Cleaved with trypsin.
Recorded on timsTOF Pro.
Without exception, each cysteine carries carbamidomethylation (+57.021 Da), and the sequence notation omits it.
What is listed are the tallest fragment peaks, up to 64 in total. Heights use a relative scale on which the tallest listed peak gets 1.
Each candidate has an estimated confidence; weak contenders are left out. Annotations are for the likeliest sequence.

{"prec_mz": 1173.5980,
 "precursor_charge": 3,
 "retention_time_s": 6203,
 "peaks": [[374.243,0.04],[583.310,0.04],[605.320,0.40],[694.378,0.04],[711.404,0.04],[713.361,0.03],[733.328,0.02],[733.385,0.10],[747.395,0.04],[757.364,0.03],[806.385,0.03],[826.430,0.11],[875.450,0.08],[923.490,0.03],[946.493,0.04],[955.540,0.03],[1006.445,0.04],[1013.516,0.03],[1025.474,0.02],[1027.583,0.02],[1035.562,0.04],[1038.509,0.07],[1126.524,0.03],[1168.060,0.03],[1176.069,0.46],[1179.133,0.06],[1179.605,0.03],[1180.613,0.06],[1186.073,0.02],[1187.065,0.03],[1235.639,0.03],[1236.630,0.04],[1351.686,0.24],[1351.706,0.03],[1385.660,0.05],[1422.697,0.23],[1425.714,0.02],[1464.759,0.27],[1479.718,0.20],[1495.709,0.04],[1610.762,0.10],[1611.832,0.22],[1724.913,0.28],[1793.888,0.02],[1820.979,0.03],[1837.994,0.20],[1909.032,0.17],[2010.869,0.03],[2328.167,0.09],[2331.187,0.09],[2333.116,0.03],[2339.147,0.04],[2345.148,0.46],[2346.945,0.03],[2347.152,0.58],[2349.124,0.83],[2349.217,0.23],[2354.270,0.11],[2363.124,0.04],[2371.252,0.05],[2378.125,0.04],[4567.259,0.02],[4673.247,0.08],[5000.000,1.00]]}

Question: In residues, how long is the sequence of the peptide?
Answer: Peptide length = 30 residues.

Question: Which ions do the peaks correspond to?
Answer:
605.320,y4
747.395,y6
875.450,y7
1038.509,y8
1422.697,y11
1479.718,y12
1610.762,y13
711.404,b6
826.430,b7
923.490,b8
1351.686,b12
1464.759,b13
1611.832,b14
1724.913,b15
1837.994,b16
1909.032,b17
694.378,b6-NH3
1820.979,b16-NH3
374.243,internal IFI

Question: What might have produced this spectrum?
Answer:
1) LLIENQDPIEADIFILAMGPWTYQAAPWFR: confident

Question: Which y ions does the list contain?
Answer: y4, y6, y7, y8, y11, y12 and y13.

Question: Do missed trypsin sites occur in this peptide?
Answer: No site was missed.

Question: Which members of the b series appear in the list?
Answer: b6, b7, b8, b12, b13, b14, b15, b16 and b17.

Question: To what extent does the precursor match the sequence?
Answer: The expected m/z is 1173.5988, making the error -0.6 ppm.